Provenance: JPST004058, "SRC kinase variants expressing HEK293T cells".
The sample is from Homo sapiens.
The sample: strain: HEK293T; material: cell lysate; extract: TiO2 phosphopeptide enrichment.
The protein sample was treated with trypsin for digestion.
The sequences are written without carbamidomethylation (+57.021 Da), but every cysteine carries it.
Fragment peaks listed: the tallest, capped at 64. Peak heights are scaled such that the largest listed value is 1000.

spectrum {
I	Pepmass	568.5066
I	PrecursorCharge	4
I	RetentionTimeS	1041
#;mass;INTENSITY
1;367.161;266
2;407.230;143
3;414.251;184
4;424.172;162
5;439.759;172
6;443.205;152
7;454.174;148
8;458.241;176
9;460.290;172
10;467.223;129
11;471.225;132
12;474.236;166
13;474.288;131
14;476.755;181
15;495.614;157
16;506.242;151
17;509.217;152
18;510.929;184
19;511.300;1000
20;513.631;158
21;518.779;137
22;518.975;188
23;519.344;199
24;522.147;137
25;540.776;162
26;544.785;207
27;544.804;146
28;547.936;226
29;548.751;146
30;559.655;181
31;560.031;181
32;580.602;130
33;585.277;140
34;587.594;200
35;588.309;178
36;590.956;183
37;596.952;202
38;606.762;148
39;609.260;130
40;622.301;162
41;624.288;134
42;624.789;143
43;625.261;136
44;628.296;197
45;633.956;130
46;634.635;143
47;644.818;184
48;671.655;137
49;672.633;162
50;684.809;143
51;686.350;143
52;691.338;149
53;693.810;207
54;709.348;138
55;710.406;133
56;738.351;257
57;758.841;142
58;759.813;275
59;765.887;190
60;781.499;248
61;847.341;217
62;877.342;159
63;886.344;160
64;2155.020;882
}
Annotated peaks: 414.25 is y4, 511.30 is y5, 693.81 is y13++, 544.79 is y11-H3PO4++, 644.82 is y13-H3PO4++, 684.81 is y13-H2O++, 709.35 is y14-H3PO4++, 765.89 is y15-H3PO4++, 625.26 is b5-H2O, 738.35 is b6-H2O
Match: QQQEELEAEHGT(+79.97)GDKPAAPR
Confidence: fairly confident
Alternative assignments: n/a
Modifications: phosphorylation on T12 | Molecular formula: C90H144N29O38P